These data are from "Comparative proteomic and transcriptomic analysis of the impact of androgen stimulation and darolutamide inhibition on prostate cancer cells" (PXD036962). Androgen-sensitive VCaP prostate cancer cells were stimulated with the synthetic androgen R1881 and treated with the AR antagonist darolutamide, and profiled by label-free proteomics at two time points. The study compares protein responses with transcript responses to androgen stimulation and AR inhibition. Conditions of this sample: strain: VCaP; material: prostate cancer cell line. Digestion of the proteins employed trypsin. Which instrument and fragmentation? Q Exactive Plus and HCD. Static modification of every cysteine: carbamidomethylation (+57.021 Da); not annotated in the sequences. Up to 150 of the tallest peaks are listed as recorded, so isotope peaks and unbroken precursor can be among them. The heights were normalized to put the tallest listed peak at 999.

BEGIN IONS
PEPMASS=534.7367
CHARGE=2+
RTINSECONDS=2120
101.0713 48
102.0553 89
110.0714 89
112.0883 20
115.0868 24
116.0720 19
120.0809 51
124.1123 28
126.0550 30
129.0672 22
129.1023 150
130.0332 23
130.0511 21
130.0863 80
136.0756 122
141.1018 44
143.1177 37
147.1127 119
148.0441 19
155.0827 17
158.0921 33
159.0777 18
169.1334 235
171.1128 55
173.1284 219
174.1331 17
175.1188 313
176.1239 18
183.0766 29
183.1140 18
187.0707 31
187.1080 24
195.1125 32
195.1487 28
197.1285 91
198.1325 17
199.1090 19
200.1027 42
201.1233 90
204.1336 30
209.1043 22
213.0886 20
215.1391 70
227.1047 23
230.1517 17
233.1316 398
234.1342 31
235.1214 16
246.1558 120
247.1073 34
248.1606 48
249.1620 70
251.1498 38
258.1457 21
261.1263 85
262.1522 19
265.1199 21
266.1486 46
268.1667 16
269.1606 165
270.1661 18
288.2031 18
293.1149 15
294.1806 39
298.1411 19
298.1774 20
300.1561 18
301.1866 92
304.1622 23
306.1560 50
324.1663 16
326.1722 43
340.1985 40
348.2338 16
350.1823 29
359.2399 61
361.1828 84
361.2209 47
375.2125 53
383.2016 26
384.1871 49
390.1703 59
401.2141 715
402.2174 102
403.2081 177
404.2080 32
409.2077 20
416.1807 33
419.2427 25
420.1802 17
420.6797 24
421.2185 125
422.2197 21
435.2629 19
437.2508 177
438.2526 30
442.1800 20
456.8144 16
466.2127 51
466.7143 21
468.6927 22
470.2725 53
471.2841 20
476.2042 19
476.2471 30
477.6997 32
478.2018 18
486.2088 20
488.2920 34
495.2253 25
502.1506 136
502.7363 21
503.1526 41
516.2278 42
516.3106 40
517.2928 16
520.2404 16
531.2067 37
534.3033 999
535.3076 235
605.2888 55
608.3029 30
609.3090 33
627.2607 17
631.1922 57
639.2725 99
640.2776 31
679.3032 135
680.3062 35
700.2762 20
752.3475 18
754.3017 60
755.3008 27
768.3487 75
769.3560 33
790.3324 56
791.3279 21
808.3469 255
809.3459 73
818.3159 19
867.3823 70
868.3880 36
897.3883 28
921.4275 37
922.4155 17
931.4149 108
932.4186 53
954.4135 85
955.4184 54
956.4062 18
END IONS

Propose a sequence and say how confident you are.
1) M(+15.99)IEYDPER: 99%

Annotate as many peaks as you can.
401.2141: y3; 233.1316: a2; 175.1188: y1; 808.3469: y6; 679.3032: y5; 136.0756: immonium Y; 402.2174: y3 13C; 197.1285: b2-64; 102.0553: immonium E; 261.1263: b2; 809.3459: y6 13C; 390.1703: b3; 790.3324: y6-18; 384.1871: y3-17; 326.1722: b3-64; 921.4275: y7; 680.3062: y5 13C; 158.0921: y1-17; 234.1342: a2 13C; 383.2016: y3-18; 304.1622: y2; 502.7363: prec-64^2; 112.0883: immonium R-17; 176.1239: y1 13C; 198.1325: b2-64 13C

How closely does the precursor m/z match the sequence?
m/z (calc) = 534.7370; error = -0.5 ppm.

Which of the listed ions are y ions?
y1, y2, y3, y5, y6 and y7.